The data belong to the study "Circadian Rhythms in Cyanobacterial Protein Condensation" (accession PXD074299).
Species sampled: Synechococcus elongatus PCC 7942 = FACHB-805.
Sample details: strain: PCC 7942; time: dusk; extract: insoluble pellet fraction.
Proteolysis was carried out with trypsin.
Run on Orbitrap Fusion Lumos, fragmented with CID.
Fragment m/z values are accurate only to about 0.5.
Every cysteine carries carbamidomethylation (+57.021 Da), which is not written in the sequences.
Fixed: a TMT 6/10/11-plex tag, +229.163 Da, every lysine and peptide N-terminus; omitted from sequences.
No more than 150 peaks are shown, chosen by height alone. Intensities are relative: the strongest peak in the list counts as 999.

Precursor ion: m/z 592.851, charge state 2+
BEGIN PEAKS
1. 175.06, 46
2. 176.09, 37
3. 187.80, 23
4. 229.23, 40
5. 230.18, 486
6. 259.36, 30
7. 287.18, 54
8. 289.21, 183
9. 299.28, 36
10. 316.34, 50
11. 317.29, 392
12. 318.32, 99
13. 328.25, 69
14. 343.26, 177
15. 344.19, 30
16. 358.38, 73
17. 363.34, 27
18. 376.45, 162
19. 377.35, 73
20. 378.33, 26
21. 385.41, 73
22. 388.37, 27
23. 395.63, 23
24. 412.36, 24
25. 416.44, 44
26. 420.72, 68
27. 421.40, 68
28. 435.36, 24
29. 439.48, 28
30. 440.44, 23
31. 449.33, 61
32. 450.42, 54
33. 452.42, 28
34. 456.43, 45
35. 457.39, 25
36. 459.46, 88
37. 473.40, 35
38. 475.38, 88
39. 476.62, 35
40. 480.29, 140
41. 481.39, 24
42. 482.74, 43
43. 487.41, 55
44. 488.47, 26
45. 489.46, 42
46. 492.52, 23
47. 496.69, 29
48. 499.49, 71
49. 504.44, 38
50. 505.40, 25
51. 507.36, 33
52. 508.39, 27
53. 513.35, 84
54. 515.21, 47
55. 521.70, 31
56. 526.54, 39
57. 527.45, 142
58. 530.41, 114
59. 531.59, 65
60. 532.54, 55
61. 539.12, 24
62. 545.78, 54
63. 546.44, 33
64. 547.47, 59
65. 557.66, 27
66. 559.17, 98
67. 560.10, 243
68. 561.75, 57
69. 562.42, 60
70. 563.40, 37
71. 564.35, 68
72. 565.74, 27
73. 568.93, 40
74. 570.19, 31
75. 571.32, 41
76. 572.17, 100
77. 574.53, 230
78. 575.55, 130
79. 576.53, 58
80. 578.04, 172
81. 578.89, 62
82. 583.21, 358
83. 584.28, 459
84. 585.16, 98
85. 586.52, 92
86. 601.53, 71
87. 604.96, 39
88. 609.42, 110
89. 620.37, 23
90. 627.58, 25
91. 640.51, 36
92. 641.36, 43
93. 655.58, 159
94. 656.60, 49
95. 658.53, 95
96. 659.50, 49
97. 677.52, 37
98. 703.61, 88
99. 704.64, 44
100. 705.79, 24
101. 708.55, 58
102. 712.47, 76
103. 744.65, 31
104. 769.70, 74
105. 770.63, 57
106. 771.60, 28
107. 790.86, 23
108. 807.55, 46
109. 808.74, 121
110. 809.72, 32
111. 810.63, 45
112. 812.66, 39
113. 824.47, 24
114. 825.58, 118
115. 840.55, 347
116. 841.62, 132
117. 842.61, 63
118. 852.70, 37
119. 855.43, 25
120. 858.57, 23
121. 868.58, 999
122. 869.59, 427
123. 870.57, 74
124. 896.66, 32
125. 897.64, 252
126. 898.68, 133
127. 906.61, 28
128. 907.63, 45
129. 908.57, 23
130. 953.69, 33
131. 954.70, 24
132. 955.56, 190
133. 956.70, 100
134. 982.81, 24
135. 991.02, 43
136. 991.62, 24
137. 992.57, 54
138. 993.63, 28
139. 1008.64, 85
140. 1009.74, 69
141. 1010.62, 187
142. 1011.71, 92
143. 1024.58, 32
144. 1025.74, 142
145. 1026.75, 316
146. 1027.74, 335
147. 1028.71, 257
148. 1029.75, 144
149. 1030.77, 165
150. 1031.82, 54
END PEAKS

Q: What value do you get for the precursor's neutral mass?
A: The expression (m/z − 1.00728) × 2 evaluates to 1183.687 Da.

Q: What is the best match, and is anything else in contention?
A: SPIQGGAGIR (99%)

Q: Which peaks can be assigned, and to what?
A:
868.58,y9
584.28,parent-H2O++
869.59,y9 isotope
317.29,b1
840.55,b7
897.64,b8
1010.62,b9
289.21,a1
655.58,b4
527.45,b3
898.68,b8 isotope
841.62,b7 isotope
530.41,y6
658.53,y7
1011.71,b9 isotope
513.35,y6-NH3
712.47,b5
499.49,a3
659.50,y7 isotope
656.60,b4 isotope
416.44,y4
473.40,y5

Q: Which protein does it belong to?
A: N-acetylmuramoyl-L-alanine amidase (Synpcc7942_2360, Q31KM9), residues 75 to 84; the same sequence is also encoded elsewhere (other genes: 1).

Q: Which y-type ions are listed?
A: y4, y5, y6, y7 and y9.